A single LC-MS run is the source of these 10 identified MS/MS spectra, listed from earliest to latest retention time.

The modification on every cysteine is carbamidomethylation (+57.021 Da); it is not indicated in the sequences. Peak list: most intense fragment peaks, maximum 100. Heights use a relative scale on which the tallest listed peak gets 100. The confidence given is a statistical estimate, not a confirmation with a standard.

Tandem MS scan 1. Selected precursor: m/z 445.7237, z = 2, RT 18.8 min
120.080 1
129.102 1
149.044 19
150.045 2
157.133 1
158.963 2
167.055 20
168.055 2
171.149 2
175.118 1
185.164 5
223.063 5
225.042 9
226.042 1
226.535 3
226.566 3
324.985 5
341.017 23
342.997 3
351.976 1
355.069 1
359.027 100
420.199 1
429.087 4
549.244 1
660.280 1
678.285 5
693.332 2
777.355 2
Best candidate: LVEEMNR
Estimated confidence: 90%
Other contenders: none in contention
Fragment annotation: y1 at 175.118; y3 at 420.199; y4 at 549.244; y5 at 678.285; y6 at 777.355; y5-H2O at 660.280; a2 at 185.164

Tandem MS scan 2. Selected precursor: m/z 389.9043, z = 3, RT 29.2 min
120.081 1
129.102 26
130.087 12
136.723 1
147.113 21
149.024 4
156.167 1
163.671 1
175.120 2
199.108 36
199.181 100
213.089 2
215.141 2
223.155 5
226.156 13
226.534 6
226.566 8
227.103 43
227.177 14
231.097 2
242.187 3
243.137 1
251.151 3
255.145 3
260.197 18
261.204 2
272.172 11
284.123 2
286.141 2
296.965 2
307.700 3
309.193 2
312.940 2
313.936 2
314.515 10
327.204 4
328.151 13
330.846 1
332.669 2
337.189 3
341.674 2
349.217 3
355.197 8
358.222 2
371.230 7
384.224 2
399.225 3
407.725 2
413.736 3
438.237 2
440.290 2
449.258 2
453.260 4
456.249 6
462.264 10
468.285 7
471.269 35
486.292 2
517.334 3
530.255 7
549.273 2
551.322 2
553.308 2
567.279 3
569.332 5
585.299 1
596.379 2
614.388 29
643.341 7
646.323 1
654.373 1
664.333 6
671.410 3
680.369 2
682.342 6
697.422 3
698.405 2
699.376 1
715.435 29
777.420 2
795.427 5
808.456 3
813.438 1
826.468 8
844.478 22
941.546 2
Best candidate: LIPETPKELK
Estimated confidence: 99%
Other contenders: none in contention
Fragment annotation: y1 at 147.113; y2 at 260.197; y4 at 517.334; y5 at 614.388; y5^2 at 307.700; y6 at 715.435; y6^2 at 358.222; y7 at 844.478; y8^2 at 471.269; y8^3 at 314.515; b2 at 227.177; y1-H2O at 129.102; y1-NH3 at 130.087; y2-H2O at 242.187; y3-H2O at 371.230; y5-H2O at 596.379; y6-H2O at 697.422; y6-NH3 at 698.405; y6-H2O^2 at 349.217; y7-H2O at 826.468; y7-H2O^2 at 413.736; y8-H2O^2 at 462.264; a2 at 199.181; int(TP) at 199.108; int(ET-H2O) at 213.089; int(EL-CO) at 215.141; int(PK) at 226.156; int(PE) at 227.103; int(ET) at 231.097; int(EL) at 243.137; int(TPK-H2O) at 309.193; int(TPK) at 327.204; int(PET) at 328.151; int(PKE-H2O) at 337.189; int(PKE) at 355.197; int(ETPK) at 456.249; int(PKEL) at 468.285; int(PETPKE) at 682.342

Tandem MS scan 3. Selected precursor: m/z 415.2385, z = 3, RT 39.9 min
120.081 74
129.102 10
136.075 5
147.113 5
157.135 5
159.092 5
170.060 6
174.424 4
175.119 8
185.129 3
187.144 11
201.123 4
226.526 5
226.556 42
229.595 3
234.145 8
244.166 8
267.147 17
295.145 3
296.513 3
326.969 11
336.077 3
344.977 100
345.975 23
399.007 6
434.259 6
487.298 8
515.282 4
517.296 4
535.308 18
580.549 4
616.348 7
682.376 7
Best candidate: KGETVLEALQR
Estimated confidence: 90%
Other contenders: none in contention
Fragment annotation: y1 at 175.119; y4 at 487.298; y5 at 616.348; b5 at 515.282

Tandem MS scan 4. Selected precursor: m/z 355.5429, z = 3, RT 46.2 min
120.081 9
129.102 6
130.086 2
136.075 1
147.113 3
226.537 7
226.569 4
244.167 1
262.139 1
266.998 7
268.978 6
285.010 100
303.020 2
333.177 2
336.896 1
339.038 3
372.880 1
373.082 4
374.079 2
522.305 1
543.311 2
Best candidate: FFKVPLADK
Estimated confidence: 90%
Other contenders: none in contention
Fragment annotation: y1 at 147.113; y2 at 262.139; y3 at 333.177; y5 at 543.311; b4 at 522.305; y1-H2O at 129.102; y1-NH3 at 130.086; imm. F at 120.081

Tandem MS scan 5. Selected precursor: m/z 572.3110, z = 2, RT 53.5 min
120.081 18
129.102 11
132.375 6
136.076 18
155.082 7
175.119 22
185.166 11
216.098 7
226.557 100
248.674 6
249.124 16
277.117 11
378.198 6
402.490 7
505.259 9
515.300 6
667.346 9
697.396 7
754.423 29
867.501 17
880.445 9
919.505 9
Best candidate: EFLGPSQLPR
Estimated confidence: 90%
Other contenders: none in contention
Fragment annotation: y1 at 175.119; y6 at 697.396; y7 at 754.423; y8 at 867.501; b2 at 277.117; a2 at 249.124; imm. F at 120.081

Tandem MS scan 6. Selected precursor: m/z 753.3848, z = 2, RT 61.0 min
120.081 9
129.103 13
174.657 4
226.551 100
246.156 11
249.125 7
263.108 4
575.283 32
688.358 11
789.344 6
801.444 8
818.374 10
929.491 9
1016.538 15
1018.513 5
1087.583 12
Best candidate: AAFEASQLIPSSER
Estimated confidence: 90%
Other contenders: none in contention
Fragment annotation: y5 at 575.283; y6 at 688.358; y7 at 801.444; y8 at 929.491; y9 at 1016.538; y10 at 1087.583; imm. F at 120.081

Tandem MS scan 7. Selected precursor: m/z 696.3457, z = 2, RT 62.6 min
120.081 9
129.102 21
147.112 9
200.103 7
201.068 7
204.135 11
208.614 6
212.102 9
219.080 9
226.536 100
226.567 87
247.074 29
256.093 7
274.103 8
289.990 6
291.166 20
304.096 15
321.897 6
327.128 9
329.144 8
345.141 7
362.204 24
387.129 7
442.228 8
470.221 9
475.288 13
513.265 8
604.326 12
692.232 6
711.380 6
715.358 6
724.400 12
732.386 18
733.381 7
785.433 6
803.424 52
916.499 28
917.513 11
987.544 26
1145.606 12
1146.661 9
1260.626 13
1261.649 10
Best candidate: MDGTALAQEIASGK
Estimated confidence: 99%
Other contenders: none in contention
Fragment annotation: y1 at 147.112; y2 at 204.135; y3 at 291.166; y4 at 362.204; y5 at 475.288; y6 at 604.326; y7 at 732.386; y8 at 803.424; y9 at 916.499; y10 at 987.544; y12 at 1145.606; y13 at 1260.626; b2 at 247.074; b3 at 304.096; y1-H2O at 129.102; y7-NH3 at 715.358; b4-H2O at 387.129; a2 at 219.080; int(AQ) at 200.103; int(DGT-H2O) at 256.093; int(DGT) at 274.103; int(AQE) at 329.144; int(DGTA) at 345.141; int(LAQE) at 442.228

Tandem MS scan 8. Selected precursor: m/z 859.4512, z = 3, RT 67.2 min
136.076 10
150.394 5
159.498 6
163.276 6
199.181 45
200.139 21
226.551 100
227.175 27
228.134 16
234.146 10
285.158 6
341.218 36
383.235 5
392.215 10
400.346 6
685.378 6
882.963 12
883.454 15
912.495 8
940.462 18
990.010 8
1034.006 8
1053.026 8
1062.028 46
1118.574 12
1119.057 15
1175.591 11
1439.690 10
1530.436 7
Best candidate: IINIGSVDGLRPPPQETYAYSASK
Estimated confidence: 90%
Other contenders: none in contention
Fragment annotation: y2 at 234.146; y4 at 392.215; y16^2 at 882.963; y17^2 at 940.462; y18^2 at 990.010; y20^2 at 1062.028; y21^2 at 1118.574; y22^2 at 1175.591; b2 at 227.175; b3 at 341.218; y20-H2O^2 at 1053.026; a2 at 199.181; int(IN-CO) at 200.139; int(IN) at 228.134; int(NIG) at 285.158; imm. Y at 136.076

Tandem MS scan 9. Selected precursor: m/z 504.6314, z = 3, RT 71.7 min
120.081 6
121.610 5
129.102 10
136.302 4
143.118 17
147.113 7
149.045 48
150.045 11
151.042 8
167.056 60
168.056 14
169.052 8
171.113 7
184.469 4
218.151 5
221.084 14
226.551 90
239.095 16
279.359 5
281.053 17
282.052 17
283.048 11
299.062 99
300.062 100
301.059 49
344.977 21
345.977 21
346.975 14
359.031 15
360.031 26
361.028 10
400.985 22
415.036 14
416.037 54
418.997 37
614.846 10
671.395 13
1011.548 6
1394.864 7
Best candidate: AVLGVLDRVEEIAK
Estimated confidence: 90%
Other contenders: none in contention
Fragment annotation: y1 at 147.113; y2 at 218.151; y11^2 at 614.846; y12^2 at 671.395; b2 at 171.113; y1-H2O at 129.102; a2 at 143.118

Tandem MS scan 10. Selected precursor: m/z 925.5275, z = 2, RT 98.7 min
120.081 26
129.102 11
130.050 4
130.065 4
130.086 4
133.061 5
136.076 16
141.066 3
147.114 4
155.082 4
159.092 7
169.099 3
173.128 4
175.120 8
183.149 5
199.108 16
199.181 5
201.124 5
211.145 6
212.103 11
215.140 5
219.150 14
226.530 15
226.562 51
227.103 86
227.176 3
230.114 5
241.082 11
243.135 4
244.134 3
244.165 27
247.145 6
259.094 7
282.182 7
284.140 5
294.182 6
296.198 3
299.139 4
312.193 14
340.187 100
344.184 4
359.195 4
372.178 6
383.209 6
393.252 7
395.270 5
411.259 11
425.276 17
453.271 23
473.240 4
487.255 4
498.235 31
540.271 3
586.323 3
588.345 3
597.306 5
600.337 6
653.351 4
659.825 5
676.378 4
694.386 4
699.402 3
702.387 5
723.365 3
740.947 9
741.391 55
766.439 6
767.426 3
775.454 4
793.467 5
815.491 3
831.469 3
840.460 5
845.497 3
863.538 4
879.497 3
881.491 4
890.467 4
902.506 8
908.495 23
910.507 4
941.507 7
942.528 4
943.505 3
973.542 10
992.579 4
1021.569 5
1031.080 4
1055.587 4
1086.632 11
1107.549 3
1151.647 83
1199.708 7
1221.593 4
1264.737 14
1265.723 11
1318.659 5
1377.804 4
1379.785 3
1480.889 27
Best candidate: FVPEILPLTVPWVDPK
Estimated confidence: 99%
Other contenders: none in contention
Fragment annotation: y1 at 147.114; y2 at 244.165; y3 at 359.195; y6 at 741.391; y7 at 840.460; y8 at 941.507; y10 at 1151.647; y11 at 1264.737; y12 at 1377.804; b2 at 247.145; b4 at 473.240; b5 at 586.323; b6 at 699.402; y1-H2O at 129.102; y1-NH3 at 130.086; b9-H2O at 992.579; a2 at 219.150; int(PLT-H2O) at 294.182; int(PLT) at 312.193; int(PEI) at 340.187; int(VPW) at 383.209; int(PLTV) at 411.259; int(LPLT) at 425.276; int(PEIL) at 453.271; int(PWVD) at 498.235; imm. F at 120.081; imm. W at 159.092

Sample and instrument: Derived from Fomitopsis pinicola. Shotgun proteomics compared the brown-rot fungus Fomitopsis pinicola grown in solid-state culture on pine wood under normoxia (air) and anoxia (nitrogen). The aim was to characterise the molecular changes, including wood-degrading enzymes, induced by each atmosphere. Digestion protease: trypsin. The mass spectrometer used for acquisition was Orbitrap Exploris 480.